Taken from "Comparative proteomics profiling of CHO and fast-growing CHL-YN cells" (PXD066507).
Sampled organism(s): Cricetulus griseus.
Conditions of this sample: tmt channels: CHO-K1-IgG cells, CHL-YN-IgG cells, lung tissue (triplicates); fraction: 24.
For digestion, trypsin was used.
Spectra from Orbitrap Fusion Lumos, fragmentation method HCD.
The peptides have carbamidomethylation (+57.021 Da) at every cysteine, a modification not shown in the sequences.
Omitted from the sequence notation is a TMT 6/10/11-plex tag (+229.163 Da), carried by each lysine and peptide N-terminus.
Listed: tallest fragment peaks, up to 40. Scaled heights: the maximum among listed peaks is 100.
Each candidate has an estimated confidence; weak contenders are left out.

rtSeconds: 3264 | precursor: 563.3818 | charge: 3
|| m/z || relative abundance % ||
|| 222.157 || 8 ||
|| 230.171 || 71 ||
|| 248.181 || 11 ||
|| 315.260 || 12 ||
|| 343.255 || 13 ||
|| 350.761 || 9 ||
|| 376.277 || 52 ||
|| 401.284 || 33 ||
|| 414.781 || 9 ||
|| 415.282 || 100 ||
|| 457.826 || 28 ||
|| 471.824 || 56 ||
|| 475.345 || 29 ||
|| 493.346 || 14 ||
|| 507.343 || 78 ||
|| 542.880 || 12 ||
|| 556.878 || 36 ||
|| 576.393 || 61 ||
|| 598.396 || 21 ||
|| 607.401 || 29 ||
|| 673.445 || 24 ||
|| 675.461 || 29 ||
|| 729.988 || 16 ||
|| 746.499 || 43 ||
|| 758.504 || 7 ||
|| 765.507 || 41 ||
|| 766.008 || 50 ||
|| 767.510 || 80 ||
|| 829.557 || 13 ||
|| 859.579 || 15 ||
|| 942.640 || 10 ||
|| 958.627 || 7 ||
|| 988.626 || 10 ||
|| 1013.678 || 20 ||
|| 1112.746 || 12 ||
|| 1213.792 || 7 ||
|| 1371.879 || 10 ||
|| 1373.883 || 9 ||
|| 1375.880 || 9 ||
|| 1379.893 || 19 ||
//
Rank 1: IKEIAVTVK - 0.99
Modifications: only the fixed ones
Chemical formula: C70[13C]12H145N14[15N]3O19
Calculated mass: 1687.1216 Da
Precursor error: +1.1 ppm
Explained intensity: 67%
Bonds covered: 8 of 8
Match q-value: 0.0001
Measured neutral mass: 1687.124 Da
Order not shown by the fragments: none
Annotated peaks:
| m/z | ion |
|---|---|
| 230.17 | tag ion |
| 315.26 | a1 |
| 343.26 | b1 |
| 350.76 | b2^2+ |
| 376.28 | y1 |
| 415.28 | b3^2+ |
| 471.82 | b4^2+ |
| 475.35 | y2 |
| 507.34 | b5^2+ |
| 556.88 | b6^2+ |
| 576.39 | y3 |
| 598.40 | b7-H2O^2+ |
| 607.40 | b7^2+ |
| 673.45 | y8^2+ |
| 675.46 | y4 |
| 746.50 | y5 |
| 829.56 | b3 |
| 859.58 | y6 |
| 942.64 | b4 |
| 988.63 | y7 |
| 1013.68 | b5 |
| 1112.75 | b6 |
| 1213.79 | b7 |